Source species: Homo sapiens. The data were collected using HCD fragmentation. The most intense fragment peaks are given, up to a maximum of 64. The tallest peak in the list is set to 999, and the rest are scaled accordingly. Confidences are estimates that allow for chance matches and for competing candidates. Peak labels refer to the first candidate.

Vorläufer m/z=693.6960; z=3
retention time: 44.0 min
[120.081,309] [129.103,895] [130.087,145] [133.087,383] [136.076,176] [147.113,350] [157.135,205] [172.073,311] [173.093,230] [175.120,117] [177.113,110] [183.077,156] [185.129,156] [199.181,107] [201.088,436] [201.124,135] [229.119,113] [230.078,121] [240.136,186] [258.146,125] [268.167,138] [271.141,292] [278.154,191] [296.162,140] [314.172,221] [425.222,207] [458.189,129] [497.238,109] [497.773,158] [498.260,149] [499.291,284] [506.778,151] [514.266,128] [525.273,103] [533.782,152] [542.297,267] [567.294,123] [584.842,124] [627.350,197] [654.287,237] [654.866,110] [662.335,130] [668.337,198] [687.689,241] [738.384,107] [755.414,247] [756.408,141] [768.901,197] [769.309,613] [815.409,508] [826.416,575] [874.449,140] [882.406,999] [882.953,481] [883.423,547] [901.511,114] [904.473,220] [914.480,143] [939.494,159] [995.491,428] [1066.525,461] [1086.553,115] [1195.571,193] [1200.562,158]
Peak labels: 147.113 = y1, 278.154 = y2, 425.222 = y3, 654.287 = y5, 882.406 = y7, 995.491 = y8, 1066.525 = y9, 1195.571 = y10, 662.335 = y11++, 129.103 = y1-H2O, 130.087 = y1-NH3, 296.162 = internal EAI-H2O, 314.172 = internal EAI, 458.189 = internal LDND, 120.081 = imm(F)
Suggested sequence: (carb)-RSKDLIKEAILDNDFMK [fairly high]
PTMs: carbamylation on the N-terminus
Theoretical neutral mass: 2078.0830 Da
Bonds covered: 9 of 16
Protein match: cGMP-dependent protein kinase 1 (PRKG1, Q13976)
Species: Homo sapiens